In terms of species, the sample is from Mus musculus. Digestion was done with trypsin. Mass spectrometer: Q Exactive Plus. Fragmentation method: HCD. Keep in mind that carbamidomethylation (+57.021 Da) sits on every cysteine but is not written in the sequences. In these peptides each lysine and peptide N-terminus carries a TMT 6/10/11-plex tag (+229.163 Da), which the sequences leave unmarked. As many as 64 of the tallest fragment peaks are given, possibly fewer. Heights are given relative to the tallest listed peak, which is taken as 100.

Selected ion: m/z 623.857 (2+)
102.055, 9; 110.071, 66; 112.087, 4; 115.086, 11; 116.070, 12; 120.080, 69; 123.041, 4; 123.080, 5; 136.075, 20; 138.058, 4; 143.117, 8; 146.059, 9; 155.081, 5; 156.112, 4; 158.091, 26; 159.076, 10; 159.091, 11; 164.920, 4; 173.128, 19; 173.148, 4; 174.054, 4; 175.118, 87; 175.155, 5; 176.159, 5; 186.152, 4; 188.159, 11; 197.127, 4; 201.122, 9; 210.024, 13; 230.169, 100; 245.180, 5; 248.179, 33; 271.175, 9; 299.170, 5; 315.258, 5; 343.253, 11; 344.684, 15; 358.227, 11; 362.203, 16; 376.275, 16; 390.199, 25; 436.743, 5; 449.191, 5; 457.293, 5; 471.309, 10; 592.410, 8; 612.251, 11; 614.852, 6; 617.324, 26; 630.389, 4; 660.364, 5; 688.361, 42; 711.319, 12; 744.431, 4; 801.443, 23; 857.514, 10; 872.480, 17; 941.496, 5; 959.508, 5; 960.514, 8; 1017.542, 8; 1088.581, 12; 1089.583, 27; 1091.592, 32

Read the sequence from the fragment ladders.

For the precursor at m/z 623.857 in charge state 2+, the neutral mass is 1245.699 Da.

y ladder (C-terminus first), start = water + proton (19.018):
y1 175.118: +156.100 = R
y? 630.389: +455.271 = a gap, left open
y? 744.431: +114.042 = N
y? 857.514: +113.083 = L/I
Interval from the last y ion to the full peptide (MH+): 389.19 = C(+57.02) with the terminal +229.16

Stepping through the b ions from the N-terminus, beginning from a proton (1.007):
b1 390.199: +389.192 = C(+57.02) with the terminal +229.16
b3 617.324: +227.125 = possibly A + R, or L/I + N, or Q + V
b4 688.361: +71.037 = A
b5 801.443: +113.082 = L/I
b6 872.480: +71.037 = A
b7 959.508: +87.028 = S
Subtract the last b ion from the whole peptide (MH+, less water): 269.19 = possibly L/I + R

b 959.508 plus y 175.118 differs from the neutral mass plus two protons by 113.09 = L/I

Answer: the peptide is CLNALASLR, with calculated mass 1245.707 Da. Telling L from I takes more than these masses.

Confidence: 99%
Matched peaks:
cleaved tag: 230.169
y(1): 175.118
b(4): 688.361
y(1)-NH3: 158.091
b(3): 617.324
b(1): 390.199
b(5): 801.443
b(6): 872.480
a(1): 362.203
y(8): 857.514
y(2)-NH3: 271.175
prec-H2O²⁺: 614.852
b(7)-H2O: 941.496
a(4): 660.364
b(7): 959.508
internal LNA: 299.170
immonium R-NH3: 112.087
y(7): 744.431
y(6): 630.389